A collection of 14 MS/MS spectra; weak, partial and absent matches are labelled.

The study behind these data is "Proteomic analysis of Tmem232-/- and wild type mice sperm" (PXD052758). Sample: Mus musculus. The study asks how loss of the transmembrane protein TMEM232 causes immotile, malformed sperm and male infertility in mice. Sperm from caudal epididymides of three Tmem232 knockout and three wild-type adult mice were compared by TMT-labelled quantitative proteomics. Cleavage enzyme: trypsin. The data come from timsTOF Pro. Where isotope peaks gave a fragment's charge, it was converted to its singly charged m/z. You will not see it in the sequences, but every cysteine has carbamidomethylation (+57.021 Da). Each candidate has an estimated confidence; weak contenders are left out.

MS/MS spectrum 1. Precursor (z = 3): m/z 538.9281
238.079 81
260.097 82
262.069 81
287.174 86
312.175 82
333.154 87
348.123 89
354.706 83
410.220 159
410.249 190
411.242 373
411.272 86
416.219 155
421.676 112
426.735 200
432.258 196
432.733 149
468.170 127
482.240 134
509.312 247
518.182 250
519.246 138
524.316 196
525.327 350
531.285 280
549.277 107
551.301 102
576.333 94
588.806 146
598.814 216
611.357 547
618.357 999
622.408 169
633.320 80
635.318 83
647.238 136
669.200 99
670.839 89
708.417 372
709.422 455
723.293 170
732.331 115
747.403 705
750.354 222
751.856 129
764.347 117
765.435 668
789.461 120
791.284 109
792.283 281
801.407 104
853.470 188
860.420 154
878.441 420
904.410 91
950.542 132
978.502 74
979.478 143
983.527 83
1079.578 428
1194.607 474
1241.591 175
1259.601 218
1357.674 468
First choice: KQEYDEGGPSIVHR - tentative
Peak assignments:
  312.18 y2
  411.24 y3
  524.32 y4
  611.36 y5
  708.42 y6
  354.71 y6(2+)
  765.44 y7
  549.28 b4

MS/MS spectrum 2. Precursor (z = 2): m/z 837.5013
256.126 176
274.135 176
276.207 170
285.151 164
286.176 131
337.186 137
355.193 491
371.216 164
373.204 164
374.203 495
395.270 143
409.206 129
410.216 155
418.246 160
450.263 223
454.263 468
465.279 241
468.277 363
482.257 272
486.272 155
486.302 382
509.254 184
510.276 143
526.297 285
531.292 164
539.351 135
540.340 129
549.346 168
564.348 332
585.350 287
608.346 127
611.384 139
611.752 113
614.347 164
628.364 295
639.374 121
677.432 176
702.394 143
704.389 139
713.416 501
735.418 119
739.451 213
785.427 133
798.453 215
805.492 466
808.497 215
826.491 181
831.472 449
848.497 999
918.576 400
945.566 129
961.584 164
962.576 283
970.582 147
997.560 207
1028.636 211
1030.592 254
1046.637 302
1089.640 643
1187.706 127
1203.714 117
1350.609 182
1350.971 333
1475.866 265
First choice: VVSSVLQLGNIVFK[Carbamyl]K - good
PTMs: carbamylation on K14; Share of listed intensity explained: 39%; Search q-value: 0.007
Peak assignments:
  465.28 y3
  564.35 y4
  677.43 y5
  848.50 y7
  961.58 y8
  1089.64 y9
  1475.87 y13
  286.18 b3
  373.20 b4
  585.35 b6
  713.42 b7
  826.49 b8
  997.56 b10
  831.47 y7-NH3
  355.19 b4-H2O
  454.26 b5-H2O
  808.50 b8-H2O
  418.25 internal VFK[Carbamyl]

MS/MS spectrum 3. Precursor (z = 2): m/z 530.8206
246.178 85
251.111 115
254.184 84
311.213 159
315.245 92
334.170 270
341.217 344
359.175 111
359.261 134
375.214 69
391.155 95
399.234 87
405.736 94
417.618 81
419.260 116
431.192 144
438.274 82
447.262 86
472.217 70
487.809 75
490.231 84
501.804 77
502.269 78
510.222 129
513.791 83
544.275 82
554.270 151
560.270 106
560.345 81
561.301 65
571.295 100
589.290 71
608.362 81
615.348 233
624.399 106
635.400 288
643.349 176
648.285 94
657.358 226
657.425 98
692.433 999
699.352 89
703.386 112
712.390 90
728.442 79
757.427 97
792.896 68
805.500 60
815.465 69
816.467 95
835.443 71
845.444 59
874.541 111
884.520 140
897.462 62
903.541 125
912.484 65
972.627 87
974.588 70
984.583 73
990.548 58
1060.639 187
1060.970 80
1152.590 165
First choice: SVS[Dehydrated]IGYLLVK - fair or S[Dehydrated]VSIGYLLVK - speculative
The peaks do not settle the modification site.
Peak assignments (top candidate):
  246.18 y2
  359.26 y3
  635.40 y5
  692.43 y6
  805.50 y7
  874.54 y8
  589.29 b6
  815.47 b8
  571.30 b6-H2O
  561.30 a6
  334.17 internal IGY

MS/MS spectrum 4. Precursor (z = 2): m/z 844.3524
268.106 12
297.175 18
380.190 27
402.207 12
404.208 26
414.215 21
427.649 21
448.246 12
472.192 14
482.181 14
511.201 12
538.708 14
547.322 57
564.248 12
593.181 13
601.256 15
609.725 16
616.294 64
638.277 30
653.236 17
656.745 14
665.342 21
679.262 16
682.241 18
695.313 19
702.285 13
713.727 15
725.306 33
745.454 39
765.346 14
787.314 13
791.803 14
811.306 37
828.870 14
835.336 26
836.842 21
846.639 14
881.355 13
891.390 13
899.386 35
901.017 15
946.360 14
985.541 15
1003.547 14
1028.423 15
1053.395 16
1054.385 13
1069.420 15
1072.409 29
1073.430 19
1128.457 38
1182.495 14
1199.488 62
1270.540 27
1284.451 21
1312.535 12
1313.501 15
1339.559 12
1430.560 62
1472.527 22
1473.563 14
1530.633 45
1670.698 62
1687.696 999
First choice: GTVCAANDFNPDADAK + a sodium ion in place of a proton (+21.982 Da) (site open) - tentative
Peak assignments:
  404.21 y4
  638.28 y6
  899.39 y8
  1128.46 y10
  1199.49 y11
  1270.54 y12
  1430.56 y13
  835.34 parent-H2O(2+)
  1687.70 parent

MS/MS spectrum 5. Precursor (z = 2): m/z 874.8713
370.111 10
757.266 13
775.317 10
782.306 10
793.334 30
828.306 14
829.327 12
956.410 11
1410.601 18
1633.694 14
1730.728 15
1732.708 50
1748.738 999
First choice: QE[Dehydrated]EEMQAKEEEMQK - speculative or QEE[Dehydrated]EMQAKEEEMQK - speculative or QEEE[Dehydrated]MQAKEEEMQK - speculative
The peaks do not settle the modification site.
Peak assignments (top candidate):
  793.33 y6
  828.31 b7
  956.41 b8
  775.32 y6-H2O
  1748.74 parent

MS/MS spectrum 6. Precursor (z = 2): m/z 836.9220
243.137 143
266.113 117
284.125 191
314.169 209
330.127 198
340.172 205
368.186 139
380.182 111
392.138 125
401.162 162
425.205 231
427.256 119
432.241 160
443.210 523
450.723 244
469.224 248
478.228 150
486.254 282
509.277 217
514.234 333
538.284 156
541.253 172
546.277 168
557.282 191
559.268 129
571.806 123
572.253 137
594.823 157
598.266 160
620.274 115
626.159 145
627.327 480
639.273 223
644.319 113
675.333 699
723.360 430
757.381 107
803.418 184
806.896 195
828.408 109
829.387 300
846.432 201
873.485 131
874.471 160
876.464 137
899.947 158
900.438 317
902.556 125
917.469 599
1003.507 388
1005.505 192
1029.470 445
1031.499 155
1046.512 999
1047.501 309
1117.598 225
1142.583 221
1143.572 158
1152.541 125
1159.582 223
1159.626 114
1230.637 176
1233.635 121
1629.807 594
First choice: ALEEALEAK[Carbamyl]EELER - good
PTMs: carbamylation on K9; Share of listed intensity explained: 41%; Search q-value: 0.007
Peak assignments:
  546.28 y4
  675.33 y5
  846.43 y6
  917.47 y7
  1046.51 y8
  1159.58 y9
  1230.64 y10
  314.17 b3
  443.21 b4
  627.33 b6
  900.44 y7-NH3
  450.72 y7-NH3(2+)
  1029.47 y8-NH3
  1142.58 y9-NH3
  425.21 b4-H2O
  828.41 parent-NH3(2+)
  330.13 internal EEA

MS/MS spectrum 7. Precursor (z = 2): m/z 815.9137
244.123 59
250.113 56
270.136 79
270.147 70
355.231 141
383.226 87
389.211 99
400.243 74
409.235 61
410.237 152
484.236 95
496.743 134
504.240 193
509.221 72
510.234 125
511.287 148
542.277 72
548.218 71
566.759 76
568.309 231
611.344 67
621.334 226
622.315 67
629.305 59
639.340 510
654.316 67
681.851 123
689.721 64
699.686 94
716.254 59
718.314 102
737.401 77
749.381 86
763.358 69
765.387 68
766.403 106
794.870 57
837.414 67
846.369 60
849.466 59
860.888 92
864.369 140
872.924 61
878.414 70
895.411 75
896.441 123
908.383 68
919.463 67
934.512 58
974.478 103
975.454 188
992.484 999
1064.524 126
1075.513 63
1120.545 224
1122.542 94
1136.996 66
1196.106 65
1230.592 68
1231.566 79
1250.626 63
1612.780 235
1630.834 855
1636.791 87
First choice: TPAIQGAPPFFN[Deamidated]NQK - good or TPAIQGAPPFFNN[Deamidated]QK - speculative
The peaks do not settle the modification site.
PTMs: deamidation on N12; Share of listed intensity explained: 46%; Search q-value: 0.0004
Peak assignments (top candidate):
  389.21 y3
  504.24 y4
  992.48 y8
  496.74 y8(2+)
  1120.55 y10
  765.39 y14(2+)
  270.15 b3
  383.23 b4
  511.29 b5
  568.31 b6
  639.34 b7
  878.41 y7-NH3
  975.45 y8-NH3
  1231.57 y11-NH3
  621.33 b7-H2O
  622.32 b7-NH3
  355.23 a4
  410.24 internal PAIQ
  718.31 internal PPFFN[Deamidated]N

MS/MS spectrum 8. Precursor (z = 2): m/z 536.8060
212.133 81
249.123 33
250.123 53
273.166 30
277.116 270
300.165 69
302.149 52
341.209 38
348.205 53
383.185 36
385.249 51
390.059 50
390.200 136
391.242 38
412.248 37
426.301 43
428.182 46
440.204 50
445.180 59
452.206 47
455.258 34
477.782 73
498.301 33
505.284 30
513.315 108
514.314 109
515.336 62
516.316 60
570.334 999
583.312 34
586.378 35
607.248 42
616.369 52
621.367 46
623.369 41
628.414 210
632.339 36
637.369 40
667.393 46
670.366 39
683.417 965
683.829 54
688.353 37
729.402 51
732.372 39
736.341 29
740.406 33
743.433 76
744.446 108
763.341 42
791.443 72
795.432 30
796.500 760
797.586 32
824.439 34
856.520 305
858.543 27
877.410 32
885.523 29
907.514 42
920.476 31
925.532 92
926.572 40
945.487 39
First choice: FEILGQLPR - firm
PTMs: none; Share of listed intensity explained: 55%; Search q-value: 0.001
Peak assignments:
  385.25 y3
  513.32 y4
  570.33 y5
  683.42 y6
  796.50 y7
  925.53 y8
  277.12 b2
  390.20 b3
  688.35 b6
  907.51 y8-H2O
  249.12 a2

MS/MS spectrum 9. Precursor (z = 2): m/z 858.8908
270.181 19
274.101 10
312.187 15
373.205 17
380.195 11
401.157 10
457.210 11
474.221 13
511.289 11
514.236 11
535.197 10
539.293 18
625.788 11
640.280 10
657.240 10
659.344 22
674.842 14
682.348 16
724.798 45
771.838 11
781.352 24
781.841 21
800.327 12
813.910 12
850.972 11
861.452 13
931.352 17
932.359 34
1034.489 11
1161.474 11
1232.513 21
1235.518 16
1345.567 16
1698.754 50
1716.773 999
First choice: GVLSQAMVMCASSPEK with a sodium ion in place of a proton (+21.982 Da); the site is not settled - tentative
Peak assignments:
  640.28 y6
  800.33 y7
  931.35 y8
  1161.47 y10
  1232.51 y11
  270.18 b3
  771.84 y14-H2O(2+)
  539.29 b6-NH3
  1716.77 parent

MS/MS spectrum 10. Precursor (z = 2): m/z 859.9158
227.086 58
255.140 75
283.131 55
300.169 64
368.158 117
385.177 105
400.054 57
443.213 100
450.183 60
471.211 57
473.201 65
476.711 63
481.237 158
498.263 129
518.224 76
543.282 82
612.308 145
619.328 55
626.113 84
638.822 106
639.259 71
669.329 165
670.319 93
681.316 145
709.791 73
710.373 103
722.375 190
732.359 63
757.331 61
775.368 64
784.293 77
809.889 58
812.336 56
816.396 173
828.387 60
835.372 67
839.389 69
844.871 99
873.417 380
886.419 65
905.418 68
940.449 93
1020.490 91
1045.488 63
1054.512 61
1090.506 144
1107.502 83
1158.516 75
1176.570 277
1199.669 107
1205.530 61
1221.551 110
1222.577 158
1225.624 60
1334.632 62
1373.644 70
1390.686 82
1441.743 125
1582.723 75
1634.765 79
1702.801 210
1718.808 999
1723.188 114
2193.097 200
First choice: GGNVGINSFGFGGSNVHV - firm
PTMs: none; Share of listed intensity explained: 45%; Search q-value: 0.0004
Peak assignments:
  255.14 y2
  669.33 y7
  816.40 y8
  873.42 y9
  1020.49 y10
  1221.55 y12
  1334.63 y13
  385.18 b5
  498.26 b6
  612.31 b7
  1107.50 b12
  1373.64 y14-H2O
  368.16 b5-NH3
  481.24 b6-NH3
  681.32 b8-H2O
  828.39 b9-H2O
  886.42 b10-NH3
  1090.51 b12-NH3
  1718.81 parent

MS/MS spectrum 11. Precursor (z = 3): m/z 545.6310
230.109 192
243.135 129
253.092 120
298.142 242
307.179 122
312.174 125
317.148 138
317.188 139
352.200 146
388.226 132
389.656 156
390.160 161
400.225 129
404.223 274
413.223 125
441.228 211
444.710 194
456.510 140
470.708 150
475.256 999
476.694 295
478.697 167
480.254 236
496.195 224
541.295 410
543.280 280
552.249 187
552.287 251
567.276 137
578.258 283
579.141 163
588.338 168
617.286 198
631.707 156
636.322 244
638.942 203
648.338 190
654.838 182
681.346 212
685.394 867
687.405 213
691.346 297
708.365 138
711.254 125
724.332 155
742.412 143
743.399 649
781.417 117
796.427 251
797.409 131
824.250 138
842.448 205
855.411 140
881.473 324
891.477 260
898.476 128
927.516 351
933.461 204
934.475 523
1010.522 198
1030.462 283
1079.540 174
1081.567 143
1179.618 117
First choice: QEISHLIEPLASAAR - firm
PTMs: none; Share of listed intensity explained: 31%; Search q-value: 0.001
Peak assignments:
  317.19 y3
  404.22 y4
  475.26 y5
  588.34 y6
  685.39 y7
  927.52 y9
  298.14 b5(2+)
  708.37 b6
  796.43 y8-H2O
  797.41 y8-NH3
  578.26 b5-NH3
  691.35 b6-NH3
  933.46 b8-NH3
  230.11 a2

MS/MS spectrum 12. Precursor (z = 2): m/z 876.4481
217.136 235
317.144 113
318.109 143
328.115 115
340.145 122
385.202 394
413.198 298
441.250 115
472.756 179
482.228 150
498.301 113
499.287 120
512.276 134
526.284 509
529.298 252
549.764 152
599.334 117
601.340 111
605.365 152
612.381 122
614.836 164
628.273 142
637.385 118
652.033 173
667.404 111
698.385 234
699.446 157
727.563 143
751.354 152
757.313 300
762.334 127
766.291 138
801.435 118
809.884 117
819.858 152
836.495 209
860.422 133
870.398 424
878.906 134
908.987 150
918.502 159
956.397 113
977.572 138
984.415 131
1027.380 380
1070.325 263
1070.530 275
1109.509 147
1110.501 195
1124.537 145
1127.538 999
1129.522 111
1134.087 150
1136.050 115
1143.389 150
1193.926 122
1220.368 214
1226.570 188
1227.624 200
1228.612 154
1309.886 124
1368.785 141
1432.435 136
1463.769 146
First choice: PSDLLVGSIIEFSCSK - good
PTMs: only the fixed ones; Share of listed intensity explained: 26%; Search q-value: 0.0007
Peak assignments:
  628.27 y5
  757.31 y6
  870.40 y7
  1127.54 y10
  413.20 b4
  526.28 b5
  1109.51 y10-H2O
  1110.50 y10-NH3
  977.57 b10-H2O

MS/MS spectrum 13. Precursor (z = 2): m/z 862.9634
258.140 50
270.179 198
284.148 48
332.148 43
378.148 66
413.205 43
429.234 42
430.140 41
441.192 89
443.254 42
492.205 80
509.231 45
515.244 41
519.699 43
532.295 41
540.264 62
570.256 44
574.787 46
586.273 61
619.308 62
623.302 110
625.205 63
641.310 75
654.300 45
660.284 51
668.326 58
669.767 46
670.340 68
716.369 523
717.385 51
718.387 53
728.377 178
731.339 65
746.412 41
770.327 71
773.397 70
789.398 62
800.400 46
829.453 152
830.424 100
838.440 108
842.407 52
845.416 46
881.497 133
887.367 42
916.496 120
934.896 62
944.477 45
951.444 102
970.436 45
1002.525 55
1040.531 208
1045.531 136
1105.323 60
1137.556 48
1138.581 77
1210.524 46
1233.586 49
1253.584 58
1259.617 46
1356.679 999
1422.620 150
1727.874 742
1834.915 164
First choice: AVVVPDVESLPSWAQK - firm
PTMs: none; Share of listed intensity explained: 40%; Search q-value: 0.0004
Peak assignments:
  532.30 y4
  619.31 y5
  716.37 y6
  829.45 y7
  916.50 y8
  1045.53 y9
  1259.62 y11
  1356.68 y12
  728.38 y13(2+)
  270.18 b3
  258.14 y2-NH3
  670.34 y12-NH3(2+)
  429.23 internal VESL
  641.31 internal PDVESL

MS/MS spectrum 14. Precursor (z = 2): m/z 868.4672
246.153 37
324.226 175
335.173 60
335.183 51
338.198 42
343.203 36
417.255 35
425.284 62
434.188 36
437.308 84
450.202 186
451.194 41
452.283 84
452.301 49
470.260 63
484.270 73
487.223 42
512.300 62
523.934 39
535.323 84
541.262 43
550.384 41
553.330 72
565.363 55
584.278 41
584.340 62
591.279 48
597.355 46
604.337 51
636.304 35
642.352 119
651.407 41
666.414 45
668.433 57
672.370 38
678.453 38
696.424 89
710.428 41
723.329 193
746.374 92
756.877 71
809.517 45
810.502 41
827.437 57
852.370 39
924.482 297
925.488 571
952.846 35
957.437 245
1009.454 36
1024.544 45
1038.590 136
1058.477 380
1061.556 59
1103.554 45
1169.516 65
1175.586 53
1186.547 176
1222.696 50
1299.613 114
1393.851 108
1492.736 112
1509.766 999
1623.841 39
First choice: LLPLLQTSFSSVN[Deamidated]MGK - firm
PTMs: deamidation on N13; Share of listed intensity explained: 49%; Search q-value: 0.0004
Peak assignments:
  335.17 y3
  450.20 y4
  636.30 y6
  723.33 y7
  957.44 y9
  1058.48 y10
  1186.55 y11
  1299.61 y12
  1509.77 y14
  324.23 b3
  437.31 b4
  678.45 b6
  1169.52 y11-NH3
  1492.74 y14-NH3
  746.37 y14-H2O(2+)
  452.28 internal PLLQ
  553.33 internal PLLQT